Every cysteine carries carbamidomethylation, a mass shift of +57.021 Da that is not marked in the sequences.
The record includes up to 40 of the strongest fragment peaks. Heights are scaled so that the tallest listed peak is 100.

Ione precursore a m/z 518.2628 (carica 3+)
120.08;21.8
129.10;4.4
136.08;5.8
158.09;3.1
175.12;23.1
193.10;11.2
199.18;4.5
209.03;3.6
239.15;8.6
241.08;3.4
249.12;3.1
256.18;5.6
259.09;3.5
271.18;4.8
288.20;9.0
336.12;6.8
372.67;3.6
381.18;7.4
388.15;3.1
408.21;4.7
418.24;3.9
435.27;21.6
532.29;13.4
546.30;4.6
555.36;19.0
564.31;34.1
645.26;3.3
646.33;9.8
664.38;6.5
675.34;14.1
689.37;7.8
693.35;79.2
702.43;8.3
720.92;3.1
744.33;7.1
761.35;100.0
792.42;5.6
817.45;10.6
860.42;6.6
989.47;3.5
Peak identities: 175.12 is y1 +R, 288.20 is y2 +L, 435.27 is y3 +F, 564.31 is y4 +E, 693.35 is y5 +E, 792.42 is y6 +V, 256.18 is b2 +VR, 532.29 is b4 +FE, 646.33 is b5 +N, 761.35 is b6 +D, 381.18 is b6^2+, 860.42 is b7 +V, 989.47 is b8 +E, 158.09 is y1-17, 271.18 is y2-17, 418.24 is y3-17, 546.30 is y4-18, 675.34 is y5-18, 239.15 is b2-17, 120.08 is b2-17^2+, 744.33 is b6-17, 372.67 is b6-17^2+, 241.08 is internal-EE-18, 259.09 is internal-EE
Sequence: VRFENDVEEFLR
How sure: 99%
Close rivals: none in contention
PTMs: none
Calculated mass: 1551.7682 Da
Precursor error: -1.0 ppm
Bond coverage: 9 of 11
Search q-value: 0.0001
Protein: Eukaryotic translation initiation factor 3 subunit L (TGGT1_273460, A0A125YVE2)
Residues: 68-79
Organism: Toxoplasma gondii
Precursor neutral mass: 1551.767 Da

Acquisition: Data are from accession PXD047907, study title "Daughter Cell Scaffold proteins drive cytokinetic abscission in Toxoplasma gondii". Species of origin: Toxoplasma gondii GT1. Recorded for this sample: material: tachyzoites. Digestion of the proteins employed trypsin. Recorded on Q Exactive.